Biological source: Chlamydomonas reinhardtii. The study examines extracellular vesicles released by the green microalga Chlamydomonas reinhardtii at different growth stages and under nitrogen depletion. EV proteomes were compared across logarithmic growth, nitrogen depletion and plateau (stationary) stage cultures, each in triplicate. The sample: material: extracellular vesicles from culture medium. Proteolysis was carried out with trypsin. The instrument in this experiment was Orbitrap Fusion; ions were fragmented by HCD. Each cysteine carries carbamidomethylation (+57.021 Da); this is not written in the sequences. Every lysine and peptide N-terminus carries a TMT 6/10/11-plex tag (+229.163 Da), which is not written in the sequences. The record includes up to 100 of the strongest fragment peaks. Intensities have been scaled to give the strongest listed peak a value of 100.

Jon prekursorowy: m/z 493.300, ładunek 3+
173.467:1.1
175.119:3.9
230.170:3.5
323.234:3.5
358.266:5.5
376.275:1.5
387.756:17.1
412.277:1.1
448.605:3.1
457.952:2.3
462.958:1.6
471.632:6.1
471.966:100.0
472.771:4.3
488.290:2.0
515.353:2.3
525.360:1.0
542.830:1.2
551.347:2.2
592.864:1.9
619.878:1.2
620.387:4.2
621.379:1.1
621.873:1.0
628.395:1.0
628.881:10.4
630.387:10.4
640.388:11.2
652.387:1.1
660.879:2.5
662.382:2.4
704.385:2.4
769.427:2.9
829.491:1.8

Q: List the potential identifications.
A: M(ox)VLDEIKR
Match confidence: confident, 99%

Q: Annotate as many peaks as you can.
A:
y1	175.119
y3^2	323.234
y4^2	387.756
y7^2	551.347
b4	704.385
b7^2	652.387
y2-NH3	515.353
y7-NH3^2	542.830
b2-CH4SO	412.277
b3-CH4SO	525.360
b4-CH4SO	640.388
b5-CH4SO	769.427
p-CH4SO^3	471.966
whole tag	230.170

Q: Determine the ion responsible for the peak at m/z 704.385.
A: Peak m/z 704.385 -> b4: the first 4 residues (MVLD), charge 1+.